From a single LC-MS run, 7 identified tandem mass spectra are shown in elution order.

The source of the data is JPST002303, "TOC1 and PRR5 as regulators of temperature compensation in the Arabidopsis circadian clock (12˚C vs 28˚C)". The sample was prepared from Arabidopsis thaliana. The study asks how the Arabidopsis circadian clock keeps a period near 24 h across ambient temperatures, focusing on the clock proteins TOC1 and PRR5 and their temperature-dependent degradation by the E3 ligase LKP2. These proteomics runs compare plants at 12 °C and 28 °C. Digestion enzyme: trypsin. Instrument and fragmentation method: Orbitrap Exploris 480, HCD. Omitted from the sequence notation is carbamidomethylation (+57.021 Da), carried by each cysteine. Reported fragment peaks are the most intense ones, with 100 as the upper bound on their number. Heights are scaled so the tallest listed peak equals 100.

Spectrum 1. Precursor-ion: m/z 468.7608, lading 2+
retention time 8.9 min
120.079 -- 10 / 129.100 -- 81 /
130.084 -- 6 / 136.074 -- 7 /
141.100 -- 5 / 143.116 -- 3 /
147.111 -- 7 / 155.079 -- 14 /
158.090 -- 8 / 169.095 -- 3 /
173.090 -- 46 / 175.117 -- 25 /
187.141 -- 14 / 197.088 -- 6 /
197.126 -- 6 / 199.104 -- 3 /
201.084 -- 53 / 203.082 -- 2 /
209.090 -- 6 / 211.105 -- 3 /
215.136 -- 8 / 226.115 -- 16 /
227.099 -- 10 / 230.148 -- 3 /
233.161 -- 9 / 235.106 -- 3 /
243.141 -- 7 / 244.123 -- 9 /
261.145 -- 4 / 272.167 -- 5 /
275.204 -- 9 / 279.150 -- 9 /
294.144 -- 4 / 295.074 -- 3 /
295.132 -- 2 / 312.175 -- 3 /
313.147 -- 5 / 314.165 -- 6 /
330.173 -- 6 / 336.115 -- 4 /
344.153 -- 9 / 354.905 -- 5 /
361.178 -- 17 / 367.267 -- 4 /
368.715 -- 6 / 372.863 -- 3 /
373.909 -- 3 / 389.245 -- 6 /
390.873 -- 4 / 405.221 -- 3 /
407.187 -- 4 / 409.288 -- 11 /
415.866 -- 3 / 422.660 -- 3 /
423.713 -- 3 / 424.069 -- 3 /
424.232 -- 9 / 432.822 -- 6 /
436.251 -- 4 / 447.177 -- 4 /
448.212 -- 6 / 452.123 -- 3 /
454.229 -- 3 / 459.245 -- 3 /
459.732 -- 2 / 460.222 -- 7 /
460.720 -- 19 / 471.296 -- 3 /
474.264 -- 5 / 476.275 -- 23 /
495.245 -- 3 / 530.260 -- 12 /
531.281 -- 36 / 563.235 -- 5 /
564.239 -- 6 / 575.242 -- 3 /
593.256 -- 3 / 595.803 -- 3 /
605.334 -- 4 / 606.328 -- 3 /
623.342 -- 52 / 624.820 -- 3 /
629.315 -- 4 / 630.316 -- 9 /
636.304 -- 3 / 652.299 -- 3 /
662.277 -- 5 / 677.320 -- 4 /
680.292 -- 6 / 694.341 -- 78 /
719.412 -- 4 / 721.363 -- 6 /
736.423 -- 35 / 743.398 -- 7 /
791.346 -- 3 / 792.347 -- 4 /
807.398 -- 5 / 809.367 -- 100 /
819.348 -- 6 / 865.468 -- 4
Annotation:
Imm-F: 120.08
y(1)-H2O: 129.10
y(1)-NH3: 130.08
y(1): 147.11
a(2): 173.09
b(2): 201.08
y(2): 275.20
y(5)^2+: 312.18
b(3): 314.17
internal SNK: 330.17
y(6)^2+: 368.72
y(3): 389.25
y(7)-H2O^2+: 424.23
y(4)-NH3: 459.25
y(4): 476.28
y(5)-H2O: 605.33
y(5): 623.34
y(6): 736.42
y(7): 865.47
Sequences that fit: {"AEIFSNKK": "confident"}
Explained intensity: 36%
Likely interfering peptide: KDYGIGER (2+), giving y(1) 175.12, b(2) 244.12, y(3) 361.18, b(3) 407.19, y(4) 474.26, y(5) 531.28, y(6) 694.34, y(7) 809.37

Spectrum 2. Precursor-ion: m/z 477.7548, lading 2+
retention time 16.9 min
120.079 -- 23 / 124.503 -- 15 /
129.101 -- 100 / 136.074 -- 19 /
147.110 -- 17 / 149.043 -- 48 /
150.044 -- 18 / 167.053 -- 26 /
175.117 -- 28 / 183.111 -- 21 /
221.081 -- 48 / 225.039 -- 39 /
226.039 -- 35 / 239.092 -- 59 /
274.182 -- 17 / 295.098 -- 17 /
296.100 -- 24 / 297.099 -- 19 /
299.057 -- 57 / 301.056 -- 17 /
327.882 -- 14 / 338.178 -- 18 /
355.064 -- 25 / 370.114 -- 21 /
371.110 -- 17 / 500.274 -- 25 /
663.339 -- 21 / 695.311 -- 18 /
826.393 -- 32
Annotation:
Imm-Y: 136.07
y(1): 175.12
y(4): 500.27
y(5): 663.34
Sequences that fit: {"KYYPEVR": "probable"}
Explained intensity: 11%

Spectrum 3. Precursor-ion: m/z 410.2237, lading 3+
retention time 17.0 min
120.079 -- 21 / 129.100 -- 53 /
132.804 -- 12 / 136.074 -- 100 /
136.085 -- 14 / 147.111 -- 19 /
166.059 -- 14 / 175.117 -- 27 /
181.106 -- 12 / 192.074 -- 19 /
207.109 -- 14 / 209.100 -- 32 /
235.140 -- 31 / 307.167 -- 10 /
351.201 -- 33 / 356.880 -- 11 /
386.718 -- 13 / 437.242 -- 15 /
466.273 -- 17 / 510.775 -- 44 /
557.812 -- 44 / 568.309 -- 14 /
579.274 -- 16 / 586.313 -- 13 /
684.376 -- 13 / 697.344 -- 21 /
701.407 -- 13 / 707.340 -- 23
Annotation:
Imm-F: 120.08
y(1): 175.12
a(2): 181.11
b(2): 209.10
y(6)^2+: 351.20
y(7)^2+: 386.72
y(8)^2+: 437.24
y(9)^2+: 510.78
y(6)-NH3: 684.38
Sequences that fit: {"AHFTAPSSVRR": "confident"}
Explained intensity: 31%

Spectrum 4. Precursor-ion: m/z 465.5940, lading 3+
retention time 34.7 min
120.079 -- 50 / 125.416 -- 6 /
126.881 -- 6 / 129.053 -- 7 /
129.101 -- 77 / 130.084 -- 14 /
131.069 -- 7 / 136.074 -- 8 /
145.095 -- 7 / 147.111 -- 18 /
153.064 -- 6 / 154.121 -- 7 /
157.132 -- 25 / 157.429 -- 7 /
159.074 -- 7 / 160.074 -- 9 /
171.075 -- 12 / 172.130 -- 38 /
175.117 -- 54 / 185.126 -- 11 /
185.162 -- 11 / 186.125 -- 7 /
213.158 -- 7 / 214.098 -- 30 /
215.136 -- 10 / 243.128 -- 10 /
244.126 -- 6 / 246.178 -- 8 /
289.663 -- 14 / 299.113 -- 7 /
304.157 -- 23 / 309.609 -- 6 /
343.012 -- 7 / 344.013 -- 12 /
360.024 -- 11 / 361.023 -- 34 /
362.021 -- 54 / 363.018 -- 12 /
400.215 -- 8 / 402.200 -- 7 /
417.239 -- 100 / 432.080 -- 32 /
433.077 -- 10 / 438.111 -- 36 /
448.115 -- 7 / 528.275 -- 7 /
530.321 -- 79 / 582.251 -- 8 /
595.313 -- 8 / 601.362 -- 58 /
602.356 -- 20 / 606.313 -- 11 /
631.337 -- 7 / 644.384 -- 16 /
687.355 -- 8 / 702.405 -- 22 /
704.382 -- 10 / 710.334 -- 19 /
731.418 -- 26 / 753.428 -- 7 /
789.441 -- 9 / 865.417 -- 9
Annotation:
Imm-F: 120.08
y(1): 175.12
y(2): 304.16
y(3)-NH3: 400.22
y(3): 417.24
y(4): 530.32
y(5): 601.36
b(5): 606.31
y(6): 702.41
y(7): 789.44
Sequences that fit: {"SKKDFSTAILER": "confident"}
Explained intensity: 35%

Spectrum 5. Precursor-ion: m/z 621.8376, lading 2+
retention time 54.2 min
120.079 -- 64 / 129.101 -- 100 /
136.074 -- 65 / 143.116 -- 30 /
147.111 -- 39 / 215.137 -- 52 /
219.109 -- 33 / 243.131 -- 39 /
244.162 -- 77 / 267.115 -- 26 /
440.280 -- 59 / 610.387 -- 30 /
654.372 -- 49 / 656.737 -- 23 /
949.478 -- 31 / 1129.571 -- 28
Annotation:
Imm-F: 120.08
y(1)-H2O: 129.10
y(1): 147.11
a(2): 215.14
b(2): 243.13
y(2): 244.16
y(4): 440.28
y(6): 610.39
y(10): 1129.57
Sequences that fit: {"IENFEAVPVPK": "confident"}
Explained intensity: 66%

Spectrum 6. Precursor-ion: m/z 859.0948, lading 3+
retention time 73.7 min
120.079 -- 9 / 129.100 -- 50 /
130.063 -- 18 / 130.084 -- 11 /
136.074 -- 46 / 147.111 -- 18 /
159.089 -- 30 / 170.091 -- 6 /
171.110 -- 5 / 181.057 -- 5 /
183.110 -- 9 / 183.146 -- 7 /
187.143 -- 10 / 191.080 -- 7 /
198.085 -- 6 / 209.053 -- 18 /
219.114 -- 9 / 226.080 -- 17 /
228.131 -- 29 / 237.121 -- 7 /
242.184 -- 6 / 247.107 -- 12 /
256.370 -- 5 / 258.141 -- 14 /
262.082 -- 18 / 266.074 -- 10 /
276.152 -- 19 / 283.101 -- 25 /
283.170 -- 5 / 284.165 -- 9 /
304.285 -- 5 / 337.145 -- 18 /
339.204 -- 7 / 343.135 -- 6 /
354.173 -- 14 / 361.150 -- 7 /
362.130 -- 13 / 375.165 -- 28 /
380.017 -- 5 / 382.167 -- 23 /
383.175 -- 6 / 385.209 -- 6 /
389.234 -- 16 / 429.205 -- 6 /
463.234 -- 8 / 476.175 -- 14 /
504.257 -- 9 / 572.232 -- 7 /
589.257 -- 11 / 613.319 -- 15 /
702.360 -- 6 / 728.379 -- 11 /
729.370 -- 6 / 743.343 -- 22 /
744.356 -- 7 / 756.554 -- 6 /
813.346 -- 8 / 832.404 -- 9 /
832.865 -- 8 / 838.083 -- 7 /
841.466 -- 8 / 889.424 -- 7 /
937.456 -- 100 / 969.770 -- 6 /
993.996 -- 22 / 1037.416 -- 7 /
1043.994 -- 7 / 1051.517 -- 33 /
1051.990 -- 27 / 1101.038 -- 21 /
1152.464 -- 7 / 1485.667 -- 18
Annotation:
y(1)-H2O: 129.10
y(1)-NH3: 130.08
y(1): 147.11
b(2): 228.13
y(2)-H2O: 258.14
y(2): 276.15
internal NM[Oxidation]V: 361.15
internal M[Oxidation]VD: 362.13
b(3): 375.17
y(3): 389.23
internal NM[Oxidation]VD: 476.18
y(4): 504.26
b(5)-NH3: 572.23
b(5): 589.26
y(17)^2+: 937.46
y(18)^2+: 994.00
y(19)^2+: 1051.52
y(20)^2+: 1101.04
Sequences that fit: {"INM[Oxidation]VDLPLGATEDRVCGTIDIEK": "probable"}
Explained intensity: 42%

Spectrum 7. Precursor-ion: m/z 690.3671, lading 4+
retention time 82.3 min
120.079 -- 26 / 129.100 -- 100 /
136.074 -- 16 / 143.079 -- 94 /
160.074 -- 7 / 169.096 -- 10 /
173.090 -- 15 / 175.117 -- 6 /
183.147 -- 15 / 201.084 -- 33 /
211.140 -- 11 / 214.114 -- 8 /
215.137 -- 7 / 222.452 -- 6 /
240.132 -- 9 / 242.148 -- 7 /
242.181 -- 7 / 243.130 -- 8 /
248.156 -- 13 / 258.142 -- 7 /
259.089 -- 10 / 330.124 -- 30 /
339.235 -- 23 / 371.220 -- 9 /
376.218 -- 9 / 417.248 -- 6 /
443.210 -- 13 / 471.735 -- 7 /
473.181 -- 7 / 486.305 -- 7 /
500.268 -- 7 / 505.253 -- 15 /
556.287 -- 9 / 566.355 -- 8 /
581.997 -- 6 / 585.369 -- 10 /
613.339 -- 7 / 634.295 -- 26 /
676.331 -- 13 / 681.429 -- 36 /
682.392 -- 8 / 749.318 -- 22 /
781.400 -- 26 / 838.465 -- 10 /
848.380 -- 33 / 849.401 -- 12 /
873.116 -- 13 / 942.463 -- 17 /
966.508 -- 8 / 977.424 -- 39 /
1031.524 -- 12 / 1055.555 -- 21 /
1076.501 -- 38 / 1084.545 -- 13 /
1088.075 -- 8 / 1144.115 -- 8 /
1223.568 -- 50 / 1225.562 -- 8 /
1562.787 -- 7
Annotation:
Imm-F: 120.08
y(1)-H2O: 129.10
b(2): 143.08
internal AE-CO: 173.09
internal IP-CO: 183.15
internal AE: 201.08
internal IP: 211.14
b(3): 214.11
internal EL-CO: 215.14
internal EK-H2O: 240.13
internal LK: 242.18
internal EL: 243.13
y(2): 248.16
internal EK: 258.14
internal EE: 259.09
internal AEE: 330.12
internal PLK: 339.24
internal LEK: 371.22
y(3): 376.22
internal AEEL: 443.21
internal EVDE: 473.18
internal LEKE: 500.27
y(4): 505.25
internal PLKFV: 585.37
y(5): 634.30
y(11)^2+: 676.33
y(6): 749.32
y(13)^2+: 781.40
y(7): 848.38
y(16)^2+: 966.51
y(8): 977.42
y(9): 1076.50
b(10): 1084.55
y(19)^2+: 1144.12
y(10): 1223.57
Sequences that fit: {"AAAEELLEKEIPLKFVEVDEEQTK": "confident"}
Explained intensity: 75%